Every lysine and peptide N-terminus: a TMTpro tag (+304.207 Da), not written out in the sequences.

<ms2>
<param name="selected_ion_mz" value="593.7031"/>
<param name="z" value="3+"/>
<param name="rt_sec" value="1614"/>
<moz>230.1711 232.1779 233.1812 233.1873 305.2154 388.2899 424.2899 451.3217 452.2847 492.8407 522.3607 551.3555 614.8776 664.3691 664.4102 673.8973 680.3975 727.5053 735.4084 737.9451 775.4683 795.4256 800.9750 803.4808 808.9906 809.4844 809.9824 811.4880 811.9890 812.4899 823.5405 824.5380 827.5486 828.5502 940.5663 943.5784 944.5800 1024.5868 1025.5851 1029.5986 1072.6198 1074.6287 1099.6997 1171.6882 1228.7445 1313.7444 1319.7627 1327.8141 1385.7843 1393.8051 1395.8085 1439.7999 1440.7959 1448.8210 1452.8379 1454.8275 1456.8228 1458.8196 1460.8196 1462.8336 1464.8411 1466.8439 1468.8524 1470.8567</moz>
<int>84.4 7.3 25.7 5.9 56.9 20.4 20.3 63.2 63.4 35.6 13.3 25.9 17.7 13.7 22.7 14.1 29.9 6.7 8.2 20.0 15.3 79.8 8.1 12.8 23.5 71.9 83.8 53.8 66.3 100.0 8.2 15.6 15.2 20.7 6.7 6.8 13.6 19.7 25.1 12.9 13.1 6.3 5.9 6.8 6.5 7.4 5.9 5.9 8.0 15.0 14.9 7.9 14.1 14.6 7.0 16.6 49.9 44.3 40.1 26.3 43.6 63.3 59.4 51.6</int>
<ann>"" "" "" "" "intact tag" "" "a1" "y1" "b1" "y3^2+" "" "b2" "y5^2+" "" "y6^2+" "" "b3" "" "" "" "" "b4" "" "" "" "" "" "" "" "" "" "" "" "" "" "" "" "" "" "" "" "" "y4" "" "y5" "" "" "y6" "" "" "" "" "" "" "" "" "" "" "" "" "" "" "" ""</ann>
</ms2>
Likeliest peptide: FVEDTKK, probability 99%
Modified residues: only the fixed ones; Theoretical neutral mass: 1778.0760 Da; Precursor error: +6.5 ppm; Intensity explained: 25%; Backbone bonds with an ion: 5 of 6; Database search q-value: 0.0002; Protein match: Carbonyl reductase [NADPH] 1 (Cbr1, P48758); Taxon: Mus musculus; Measured neutral mass: 1778.087 Da; Stretches of unproven order: T5-K6

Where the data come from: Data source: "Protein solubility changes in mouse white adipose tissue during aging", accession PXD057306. In terms of species, the sample is from Mus musculus. Sample details: run type: fraction series; material: white adipose tissue; fraction: basic pH reverse phase fraction 34. The digesting enzyme was trypsin. Data were collected with HCD fragmentation on Q Exactive HF.